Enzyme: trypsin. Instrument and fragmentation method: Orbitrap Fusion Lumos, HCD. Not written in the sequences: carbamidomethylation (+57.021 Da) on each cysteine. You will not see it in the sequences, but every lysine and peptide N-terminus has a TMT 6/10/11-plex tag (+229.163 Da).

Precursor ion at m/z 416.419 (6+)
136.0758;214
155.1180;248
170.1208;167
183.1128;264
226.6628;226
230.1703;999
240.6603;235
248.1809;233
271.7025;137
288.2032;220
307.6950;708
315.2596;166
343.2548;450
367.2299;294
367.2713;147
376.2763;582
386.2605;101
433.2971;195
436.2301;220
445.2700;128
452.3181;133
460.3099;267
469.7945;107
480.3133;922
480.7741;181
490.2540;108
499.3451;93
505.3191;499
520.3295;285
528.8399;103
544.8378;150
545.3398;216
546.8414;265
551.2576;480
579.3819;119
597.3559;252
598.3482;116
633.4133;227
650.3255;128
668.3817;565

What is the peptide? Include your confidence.
- HVKDEQIEHWKK	0.99

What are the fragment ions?
  230.1703 tag ion
  367.2299 b1
  367.2713 y2^2
  376.2763 y1
  460.3099 y3^2
  469.7945 b4^2
  520.3295 y4-17^2
  528.8399 y4^2
  598.3482 b6^2

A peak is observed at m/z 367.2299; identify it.
For m/z 367.2299, the assignment is b1: the first residue (H), charge 1+.